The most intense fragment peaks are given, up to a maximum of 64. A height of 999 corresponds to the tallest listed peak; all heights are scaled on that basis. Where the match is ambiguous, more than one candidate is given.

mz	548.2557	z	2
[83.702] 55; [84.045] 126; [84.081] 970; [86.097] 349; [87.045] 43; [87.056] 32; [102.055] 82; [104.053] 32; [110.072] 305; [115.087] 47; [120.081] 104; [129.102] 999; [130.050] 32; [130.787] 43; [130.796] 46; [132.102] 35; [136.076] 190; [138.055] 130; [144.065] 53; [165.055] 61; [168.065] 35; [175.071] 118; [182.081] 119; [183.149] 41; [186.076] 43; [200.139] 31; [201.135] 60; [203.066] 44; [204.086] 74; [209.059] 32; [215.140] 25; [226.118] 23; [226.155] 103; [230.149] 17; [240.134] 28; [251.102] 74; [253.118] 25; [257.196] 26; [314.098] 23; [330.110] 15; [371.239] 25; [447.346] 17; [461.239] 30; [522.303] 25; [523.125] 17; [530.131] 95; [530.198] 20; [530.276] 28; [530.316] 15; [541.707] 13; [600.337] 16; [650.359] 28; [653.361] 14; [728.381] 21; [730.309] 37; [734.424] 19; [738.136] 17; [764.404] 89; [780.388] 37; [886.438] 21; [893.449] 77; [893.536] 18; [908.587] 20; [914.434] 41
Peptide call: DSENQRLAY [99%]
Molecular formula: C45H70N14O18
Monoisotopic mass: 1094.4993 Da
Mass error: -2.2 ppm
Bonds covered: 7 of 8
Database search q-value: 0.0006
Protein match: Transcription factor E2F3 (E2F3, O00716)
Species: Homo sapiens
Measured neutral mass: 1094.497 Da
Order taken from the database: D1-S2
Identified fragments:
m/z 182.08: y1
m/z 253.12: y2
m/z 522.30: y4
m/z 650.36: y5
m/z 764.40: y6
m/z 893.45: y7
m/z 203.07: b2
m/z 730.31: b6
m/z 914.43: b8
m/z 314.10: b3-H2O
m/z 175.07: a2
m/z 886.44: a8
m/z 84.05: Imm-E-H2O
m/z 86.10: Imm-L/I
m/z 87.06: Imm-N
m/z 102.06: Imm-E
m/z 136.08: Imm-Y

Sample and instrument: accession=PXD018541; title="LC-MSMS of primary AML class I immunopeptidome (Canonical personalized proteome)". Sample source (organism): Homo sapiens. The sample: material: leukemic blasts; clinical group: acute myeloid leukemia; extract: MHC class I peptides. Protease treatment was omitted before the peptides were measured. Acquired on Q Exactive HF.